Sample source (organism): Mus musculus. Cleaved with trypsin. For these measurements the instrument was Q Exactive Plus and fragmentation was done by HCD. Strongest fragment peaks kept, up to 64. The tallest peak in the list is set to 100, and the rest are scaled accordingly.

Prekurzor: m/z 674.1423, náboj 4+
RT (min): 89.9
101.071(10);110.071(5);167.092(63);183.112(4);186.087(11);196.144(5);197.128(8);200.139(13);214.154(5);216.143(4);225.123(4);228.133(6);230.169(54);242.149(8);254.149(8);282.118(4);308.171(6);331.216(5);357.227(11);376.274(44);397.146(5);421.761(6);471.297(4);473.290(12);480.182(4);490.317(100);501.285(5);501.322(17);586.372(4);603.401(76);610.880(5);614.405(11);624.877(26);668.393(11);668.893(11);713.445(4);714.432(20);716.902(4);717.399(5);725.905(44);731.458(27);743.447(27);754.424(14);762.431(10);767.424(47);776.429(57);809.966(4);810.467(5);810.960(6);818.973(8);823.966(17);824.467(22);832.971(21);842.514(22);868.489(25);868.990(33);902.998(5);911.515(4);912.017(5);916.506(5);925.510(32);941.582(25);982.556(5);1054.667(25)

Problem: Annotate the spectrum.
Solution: 376.27 y1, 490.32 y2, 603.40 y3, 731.46 y4, 331.22 b1, 501.32 b3, 614.41 b4, 743.45 b5, 842.51 b6, 941.58 b7, 1054.67 b8, 624.88 b9++, 668.39 b10++, 725.91 b11++, 776.43 b12++, 832.97 b13++, 868.49 b14++, 925.51 b15++, 473.29 y2-NH3, 586.37 y3-NH3, 713.45 y4-H2O, 714.43 y4-NH3, 716.90 b11-H2O++, 767.42 b12-H2O++, 823.97 b13-H2O++, 916.51 b15-H2O++, 186.09 AN internal, 200.14 NI-CO internal, 214.15 IQ-CO internal, 228.13 NI internal, 242.15 IQ internal, 282.12 H(cam)S internal, 308.17 LH(cam) internal, 397.15 H(cam)SD internal, 101.07 imm(Q), 110.07 imm(H), 230.17 intact tag, 668.89 b10++ iso1, 717.40 b11-H2O++ iso1, 824.47 b13-H2O++ iso1, 868.99 b14++ iso1

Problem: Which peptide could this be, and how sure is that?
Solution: (tmt)-TGLIEVVLH(cam)SDTIANIQLNK(tmt), probability 0.90

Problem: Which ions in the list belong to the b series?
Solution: b1, b3, b4, b5, b6, b7, b8, b9, b10, b11, b12, b13, b14 and b15.

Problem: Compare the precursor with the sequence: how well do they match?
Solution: theoretical_mz=674.1455; error=-4.8 ppm.